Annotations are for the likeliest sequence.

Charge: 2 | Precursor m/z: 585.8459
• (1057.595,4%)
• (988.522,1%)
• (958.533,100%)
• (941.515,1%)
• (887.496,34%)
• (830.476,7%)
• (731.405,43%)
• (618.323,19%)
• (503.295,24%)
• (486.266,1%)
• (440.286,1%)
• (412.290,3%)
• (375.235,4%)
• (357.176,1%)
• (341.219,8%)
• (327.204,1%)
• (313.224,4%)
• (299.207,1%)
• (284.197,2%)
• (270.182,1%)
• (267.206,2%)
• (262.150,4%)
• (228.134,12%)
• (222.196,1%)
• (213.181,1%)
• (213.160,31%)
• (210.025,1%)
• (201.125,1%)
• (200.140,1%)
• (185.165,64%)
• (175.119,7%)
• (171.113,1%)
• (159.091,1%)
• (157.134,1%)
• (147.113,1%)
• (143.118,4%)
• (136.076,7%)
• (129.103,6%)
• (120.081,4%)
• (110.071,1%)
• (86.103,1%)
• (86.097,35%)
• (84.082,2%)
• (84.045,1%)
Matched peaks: 84.045 is imm(Q-NH3), 86.097 is imm(L/I), 143.118 is int. VA-CO, 171.113 is int. VA, 175.119 is y1, 185.165 is a2, 201.125 is int. LS, 213.160 is b2, 228.134 is int. VAG, 262.150 is y2, 270.182 is int. GVL, 284.197 is b3, 313.224 is a4, 327.204 is int. VAGV, 341.219 is b4, 357.176 is int. LDQ, 375.235 is y3, 412.290 is a5, 440.286 is b5, 486.266 is y4-NH3, 503.295 is y4, 618.323 is y5, 731.405 is y6, 830.476 is y7, 887.496 is y8, 941.515 is y9-NH3, 958.533 is y9, 1057.595 is y10
Suggested sequence: LVAGVLDQLSR
Estimated confidence: 99%
Mods: none; Theoretical neutral mass: 1169.6768 Da; Precursor error: +0.4 ppm; Explained intensity: 92%; Cleavages seen: 10 of 10; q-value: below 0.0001; Species: Verticillium dahliae; Neutral mass: 1169.677 Da

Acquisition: Taxonomy: Verticillium dahliae JR2. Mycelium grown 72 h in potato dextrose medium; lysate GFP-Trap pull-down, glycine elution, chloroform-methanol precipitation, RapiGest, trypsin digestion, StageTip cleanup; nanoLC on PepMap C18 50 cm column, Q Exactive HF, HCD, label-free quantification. The proteins were cleaved with trypsin. The instrument used was Q Exactive HF. Fragment peaks have been charge-reduced to 1+ wherever their charge could be determined.